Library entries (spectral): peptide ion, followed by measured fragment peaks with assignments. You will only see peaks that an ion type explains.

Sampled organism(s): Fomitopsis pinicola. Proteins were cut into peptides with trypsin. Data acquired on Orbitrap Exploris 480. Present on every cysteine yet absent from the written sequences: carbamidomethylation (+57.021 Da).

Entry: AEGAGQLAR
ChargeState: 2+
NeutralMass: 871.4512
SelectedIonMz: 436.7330
productMz: [158.093, 173.092, 175.119, 186.089, 201.087, 246.156, 258.109, 359.243, 544.322, 615.361, 672.379, 801.416]
RelativeIntensity: [6, 70, 100, 10, 28, 33, 18, 9, 32, 8, 92, 6]
assignment: ["y1-NH3", "a2", "y1", "internal GAG", "b2", "y2", "b3", "y3", "y5", "y6", "y7", "y8"]
Probability: 99%

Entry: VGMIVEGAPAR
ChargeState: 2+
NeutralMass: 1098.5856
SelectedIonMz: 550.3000
productMz: [129.103, 175.119, 288.138, 471.266, 600.308, 699.376, 812.461]
RelativeIntensity: [23, 34, 39, 56, 66, 100, 22]
assignment: ["a2", "y1", "b3", "y5", "y6", "y7", "y8"]
Probability: 99%

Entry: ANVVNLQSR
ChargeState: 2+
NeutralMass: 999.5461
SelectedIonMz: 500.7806
productMz: [158.092, 169.061, 175.119, 186.087, 257.161, 285.156, 327.203, 390.211, 456.251, 617.336, 716.406, 815.477]
RelativeIntensity: [12, 11, 20, 100, 11, 24, 12, 11, 20, 84, 70, 22]
assignment: ["a2", "b2-NH3", "y1", "b2", "a3", "b3", "internal VNL", "y3", "y8-H2O²⁺", "y5", "y6", "y7"]
Probability: 99%